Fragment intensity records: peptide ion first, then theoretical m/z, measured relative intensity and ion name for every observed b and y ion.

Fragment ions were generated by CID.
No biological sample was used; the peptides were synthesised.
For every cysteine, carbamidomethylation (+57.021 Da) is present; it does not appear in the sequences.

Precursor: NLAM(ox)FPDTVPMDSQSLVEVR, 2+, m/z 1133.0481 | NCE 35
(1991.909,3) b18
(1966.925,1) y17
(1862.866,5) b17
(1819.890,6) y16
(1763.798,3) b16
(1672.821,25) y15
(1650.714,1) b15
(1575.768,2) y14
(1563.682,2) b14
(1460.741,5) y13
(1359.694,7) y12
(1348.591,4) b12
(1260.625,100) y11
(1233.564,2) b11
(1102.524,5) b10
(1076.027,3) y19++
(1032.532,4) y9
(1019.485,11) y18++
(1005.471,30) b9
(983.966,5) y17++
(917.505,7) y8
(910.448,5) y16++
(906.403,3) b8
(836.914,3) y15++
(830.473,2) y7
(805.355,2) b7
(702.414,5) y6
(615.382,1) y5
(593.275,7) b5
(502.298,4) y4
(446.207,2) b4
(403.230,5) y3

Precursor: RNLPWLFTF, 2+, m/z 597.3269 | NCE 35
(1028.568,12) b8
(927.520,56) b7
(810.419,12) y6
(780.452,44) b6
(667.367,13) b5
(527.286,6) y4
(514.787,100) b8++
(464.264,14) b7++
(414.202,17) y3
(390.729,1) b6++
(384.235,13) b3
(267.134,33) y2

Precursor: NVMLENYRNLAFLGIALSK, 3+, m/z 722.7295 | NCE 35
(1318.657,3) b11
(1146.688,1) y11
(1134.536,1) b9
(1032.645,3) y10
(1010.538,5) b18++
(977.035,100) y17++
(967.022,10) b17++
(919.561,16) y9
(911.515,37) y16++
(910.480,22) b16++
(874.961,10) b15++
(854.973,17) y15++
(848.524,29) y8
(818.419,17) b14++
(789.909,44) b13++
(733.366,34) b12++
(701.329,16) b6
(659.832,20) b11++
(651.898,9) y12++
(624.314,28) b10++
(588.372,58) y6
(587.286,2) b5
(567.772,5) b9++
(531.350,8) y5
(510.750,1) b8++
(458.243,2) b4
(424.766,2) y8++
(418.266,5) y4
(347.229,6) y3
(345.159,4) b3
(234.145,3) y2
(214.119,2) b2

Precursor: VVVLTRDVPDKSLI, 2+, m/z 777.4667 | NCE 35
(1355.789,2) y12
(1256.721,2) y11
(1222.715,9) b11
(1143.637,3) y10
(1094.620,13) b10
(1042.589,1) y9
(979.594,1) b9
(882.541,100) b8
(783.472,16) b7
(727.932,2) y13++
(711.919,14) b13++
(678.398,7) y12++
(672.393,32) y6
(668.445,4) b6
(655.377,25) b12++
(628.864,6) y11++
(611.861,2) b11++
(575.340,4) y5
(460.313,6) y4
(392.240,2) b7++
(298.213,2) b3

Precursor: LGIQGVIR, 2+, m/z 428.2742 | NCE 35
(742.457,31) y7
(685.436,15) y6
(681.429,9) b7
(572.352,98) y5
(568.345,9) b6
(469.277,3) b5
(444.293,100) y4
(412.255,33) b4
(387.271,11) y3
(371.732,4) y7++
(343.221,66) y6++
(288.203,18) y2
(286.679,4) y5++
(284.197,20) b3
(175.119,9) y1
(171.113,6) b2

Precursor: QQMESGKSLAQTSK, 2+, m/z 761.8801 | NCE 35
(1266.636,33) y12
(1135.595,33) y11
(1006.553,100) y10
(919.521,67) y9
(734.404,100) y7
(688.827,67) b13++
(534.288,67) y5

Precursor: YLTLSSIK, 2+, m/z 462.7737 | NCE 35
(761.477,3) y7
(648.393,100) y6
(547.345,7) y5
(434.261,6) y4
(378.202,5) b3
(347.229,2) y3
(277.155,34) b2

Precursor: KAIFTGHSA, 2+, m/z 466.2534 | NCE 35
(842.452,2) b8
(803.405,44) y8
(755.420,26) b7
(732.367,32) y7
(619.283,26) y6
(618.361,5) b6
(561.340,4) b5
(472.215,7) y5
(460.292,14) b4
(421.730,100) b8++
(402.206,2) y8++
(378.214,42) b7++
(371.167,9) y4
(366.687,5) y7++
(314.146,7) y3
(313.223,11) b3
(200.139,5) b2
(177.087,14) y2

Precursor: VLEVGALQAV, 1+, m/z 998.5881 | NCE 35
(881.509,100) b9
(810.472,52) b8
(786.436,8) y8
(682.413,38) b7
(657.393,10) y7
(569.329,16) b6
(558.325,5) y6
(498.292,1) b5
(441.271,5) b4
(430.266,1) y4
(342.202,2) b3

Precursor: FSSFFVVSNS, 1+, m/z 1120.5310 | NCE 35
(1015.488,47) b9
(901.445,24) b8
(886.430,4) y8
(814.413,100) b7
(799.398,15) y7
(715.345,43) b6
(652.330,14) y6
(616.277,4) b5
(505.262,10) y5
(469.208,3) b4
(406.193,3) y4

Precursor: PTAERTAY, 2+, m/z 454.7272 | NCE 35
(811.394,41) y7
(727.373,19) b7
(710.347,100) y6
(656.336,3) b6
(639.310,18) y5
(555.289,5) b5
(510.267,9) y4
(406.201,3) y7++
(399.187,6) b4
(364.190,41) b7++
(355.677,9) y6++
(354.166,2) y3
(328.672,5) b6++
(278.148,4) b5++
(270.145,2) b3
(253.118,3) y2
(199.108,22) b2
(182.081,11) y1

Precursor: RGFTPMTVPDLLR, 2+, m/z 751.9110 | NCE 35
(1346.714,10) y12
(1328.703,14) b12
(1289.692,2) y11
(1215.619,6) b11
(1142.624,2) y10
(1102.535,100) b10
(1041.576,14) y9
(987.508,1) b9
(944.523,1) y8
(890.455,23) b8
(813.483,3) y7
(791.387,5) b7
(712.435,4) y6
(690.339,3) b6
(664.855,2) b12++
(613.367,7) y5
(608.313,5) b11++
(571.816,2) y10++
(559.299,1) b5
(516.314,2) y4
(462.246,4) b4
(445.731,2) b8++
(401.287,52) y3
(288.203,2) y2